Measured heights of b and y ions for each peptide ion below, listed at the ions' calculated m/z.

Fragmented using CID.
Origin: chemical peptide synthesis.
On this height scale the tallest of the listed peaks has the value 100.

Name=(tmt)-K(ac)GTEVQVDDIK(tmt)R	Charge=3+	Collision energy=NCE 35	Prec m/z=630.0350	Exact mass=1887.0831
Product m/z|Int.|ion
229.152|2|b2++
266.692|2|y2++
323.234|65|y3++
344.197|2|b4++
380.748|100|y4++
393.732|3|b5++
400.276|17|b1
438.261|5|y5++
457.297|5|b2
487.795|16|y6++
507.295|3|b7++
532.377|7|y2
551.825|7|y7++
558.345|15|b3
601.359|49|y8++
622.322|6|b9++
645.461|9|y3
665.880|4|y9++
678.864|2|b10++
687.387|44|b4
716.404|7|y10++
744.915|36|y11++
760.488|10|y4
786.456|62|b5
857.493|57|b11++
875.515|10|y5
914.514|16|b6
974.583|7|y6
1013.583|5|b7
1102.642|6|y7
1128.610|29|b8
1201.710|2|y8
1243.637|18|b9
1356.721|1|b10
//

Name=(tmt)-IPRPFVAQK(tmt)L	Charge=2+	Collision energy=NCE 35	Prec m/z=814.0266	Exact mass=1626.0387
Product m/z|Int.|ion
343.254|72|b1
440.307|14|b2
467.800|1|y6++
470.303|7|b6++
489.360|24|y2
505.821|1|b7++
516.326|5|y7++
569.850|26|b8++
594.377|2|y8++
596.408|27|b3
617.418|15|y3
642.903|65|y9++
688.456|31|y4
693.461|2|b4
748.479|100|b9++
787.524|15|y5
840.529|4|b5
934.592|3|y6
939.598|11|b6
1010.635|13|b7
1031.645|91|y7
1138.693|20|b8
1187.746|2|y8
1284.799|75|y9
//

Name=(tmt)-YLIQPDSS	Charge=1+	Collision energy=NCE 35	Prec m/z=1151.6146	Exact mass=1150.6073
Product m/z|Int.|ion
393.234|12|b1
405.162|1|y4
506.318|31|b2
619.402|40|b3
747.460|100|b4
959.540|44|b6
1046.572|11|b7
//

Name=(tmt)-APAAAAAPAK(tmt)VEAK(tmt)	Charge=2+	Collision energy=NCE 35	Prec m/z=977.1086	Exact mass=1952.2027
Product m/z|Int.|ion
301.207|7|b1
376.276|13|y1
398.260|2|b2
447.313|7|y2
469.297|5|b3
540.334|11|b4
576.355|5|y3
600.889|13|y7++
611.371|16|b5
636.408|7|y8++
639.900|5|b10++
671.927|4|y9++
675.424|7|y4
682.409|27|b6
689.435|4|b11++
707.445|6|y10++
742.964|2|y11++
753.446|41|b7
778.482|1|y12++
789.474|11|b13++
827.009|100|y13++
850.498|1|b8
921.536|5|b9
1032.682|5|y5
1103.719|4|y6
1200.772|61|y7
1271.809|19|y8
1278.793|5|b10
1342.846|15|y9
1377.862|5|b11
1413.883|10|y10
1484.920|3|y11
1506.904|6|b12
1555.957|2|y12
1577.942|8|b13
1653.010|20|y13
//

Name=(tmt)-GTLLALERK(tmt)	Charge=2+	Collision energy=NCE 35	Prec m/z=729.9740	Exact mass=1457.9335
Product m/z|Int.|ion
287.192|10|b1
376.276|100|y1
387.755|4|y4++
388.239|20|b2
423.274|4|y5++
479.816|6|y6++
501.323|53|b3
532.377|73|y2
536.358|10|y7++
542.340|24|b8++
586.882|24|y8++
614.407|55|b4
661.419|14|y3
685.445|73|b5
774.503|18|y4
798.529|31|b6
845.541|43|y5
927.571|65|b7
958.625|37|y6
1071.709|20|y7
1083.672|59|b8
1172.756|10|y8
//

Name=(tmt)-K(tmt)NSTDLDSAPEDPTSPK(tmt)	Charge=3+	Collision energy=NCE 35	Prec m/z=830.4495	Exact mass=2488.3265
Product m/z|Int.|ion
376.276|2|y1
379.734|1|y5++
473.328|18|y2
559.335|3|b6++
560.361|6|y3
585.814|2|y9++
686.843|16|y11++
744.409|1|b10++
758.461|61|y5
808.930|7|b11++
866.444|100|b12++
873.488|6|y6
914.970|2|b13++
965.494|1|b14++
1002.531|2|y7
1004.578|2|b5
1009.010|2|b15++
1099.583|27|y8
1170.620|1|y9
1232.689|3|b7
1257.652|7|y10
1319.721|2|b8
1372.679|4|y11
1390.758|14|b9
1485.763|2|y12
1731.880|1|b12
//